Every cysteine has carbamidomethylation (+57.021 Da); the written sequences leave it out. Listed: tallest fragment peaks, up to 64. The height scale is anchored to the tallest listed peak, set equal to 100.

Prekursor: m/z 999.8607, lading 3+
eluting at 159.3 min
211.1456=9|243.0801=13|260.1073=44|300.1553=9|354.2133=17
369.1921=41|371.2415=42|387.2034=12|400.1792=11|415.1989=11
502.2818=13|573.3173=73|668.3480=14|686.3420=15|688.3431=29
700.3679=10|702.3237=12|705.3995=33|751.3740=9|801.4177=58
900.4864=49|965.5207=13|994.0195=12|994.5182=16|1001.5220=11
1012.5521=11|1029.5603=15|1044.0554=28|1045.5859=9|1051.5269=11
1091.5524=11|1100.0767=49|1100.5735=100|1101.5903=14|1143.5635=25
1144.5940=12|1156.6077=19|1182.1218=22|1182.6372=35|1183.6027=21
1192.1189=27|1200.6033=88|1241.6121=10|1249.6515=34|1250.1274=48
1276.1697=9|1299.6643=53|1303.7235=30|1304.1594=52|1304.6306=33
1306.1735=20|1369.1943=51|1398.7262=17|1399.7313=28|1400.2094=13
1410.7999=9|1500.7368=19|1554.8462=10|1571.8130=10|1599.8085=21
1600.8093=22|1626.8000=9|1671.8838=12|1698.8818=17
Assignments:
y3 371.24
y4 502.28
y5 573.32
y6 688.34
y7 801.42
y8 900.49
y9 1029.56
y10 1143.56
y11 1200.60
y12 1299.66
y13 1398.73
y15 1554.85
y18++ 994.02
y19++ 1051.53
y20++ 1100.08
y21++ 1156.61
y22++ 1192.12
y23++ 1249.65
y24++ 1306.17
b3 387.20
b6 686.34
b13 1500.74
b14 1599.81
b15 1698.88
y3-NH3 354.21
y20-NH3++ 1091.55
y22-NH3++ 1183.60
b3-H2O 369.19
b6-H2O 668.35
a14 1571.81
internal LP 211.15
internal LDA 300.16
internal VGNE 400.18
internal WLD 415.20
y18++ iso1 994.52
y20++ iso1 1100.57
y13 iso1 1399.73
b14 iso1 1600.81
Suggested sequence: VTWLDALPDRFEGVVVGNEVLDAMPVR (fairly confident)
Mods: none
Matched intensity: 65%
Cleavages seen: 20 of 26
From protein: Class I SAM-dependent methyltransferase (Rmet_0181, Q1LS09)
Residues: 156-182
Precursor neutral mass: 2996.560 Da

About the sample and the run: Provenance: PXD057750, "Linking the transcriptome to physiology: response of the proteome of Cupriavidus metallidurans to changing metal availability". Organism of origin: Cupriavidus metallidurans CH34. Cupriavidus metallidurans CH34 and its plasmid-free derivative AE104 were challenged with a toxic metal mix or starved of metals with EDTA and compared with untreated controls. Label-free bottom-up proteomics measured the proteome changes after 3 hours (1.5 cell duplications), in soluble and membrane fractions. Conditions of this sample: medium: Tris-buffered mineral salt medium with sodium gluconate. The peptides result from digestion with trypsin. Data were collected with HCD fragmentation on Orbitrap Exploris 480.